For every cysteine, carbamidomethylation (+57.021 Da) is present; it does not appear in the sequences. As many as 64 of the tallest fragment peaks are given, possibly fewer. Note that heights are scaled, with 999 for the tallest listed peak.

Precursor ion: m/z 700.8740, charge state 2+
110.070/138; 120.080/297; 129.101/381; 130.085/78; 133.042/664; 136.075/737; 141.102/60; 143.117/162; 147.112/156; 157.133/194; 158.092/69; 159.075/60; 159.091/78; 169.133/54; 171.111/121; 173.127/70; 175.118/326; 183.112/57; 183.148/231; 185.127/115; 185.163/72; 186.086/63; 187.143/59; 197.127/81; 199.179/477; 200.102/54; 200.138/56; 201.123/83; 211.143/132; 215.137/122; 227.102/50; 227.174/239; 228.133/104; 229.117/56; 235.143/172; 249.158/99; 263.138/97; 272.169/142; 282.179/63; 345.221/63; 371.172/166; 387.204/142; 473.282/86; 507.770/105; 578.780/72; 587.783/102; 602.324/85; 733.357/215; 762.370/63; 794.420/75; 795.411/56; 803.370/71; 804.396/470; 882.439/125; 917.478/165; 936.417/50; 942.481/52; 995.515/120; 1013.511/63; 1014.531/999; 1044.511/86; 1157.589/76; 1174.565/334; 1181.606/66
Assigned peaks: 175.118 = y1 | 345.221 = y3 | 473.282 = y4 | 602.324 = y5 | 733.357 = y6 | 804.396 = y7 | 917.478 = y8 | 1014.531 = y9 | 507.770 = y9^2 | 1174.565 = y10 | 587.783 = y10^2 | 227.174 = b2 | 387.204 = b3 | 158.092 = y1-17 | 578.780 = y10-18^2 | 199.179 = a2 | 282.179 = internal PIA | 371.172 = internal ICP | 133.042 = imm. C(cam)
Likeliest peptide: LICPIAMEQGLR
Confidence: confident
PTMs: only the fixed ones | Formula: C60H105N17O17S2 | Matched intensity: 48% | Bond coverage: 9 of 11 | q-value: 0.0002 | Stretches of unproven order: G10-L11

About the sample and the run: For digestion, trypsin was used. Fragment spectra were generated by HCD and measured on Orbitrap Exploris 480.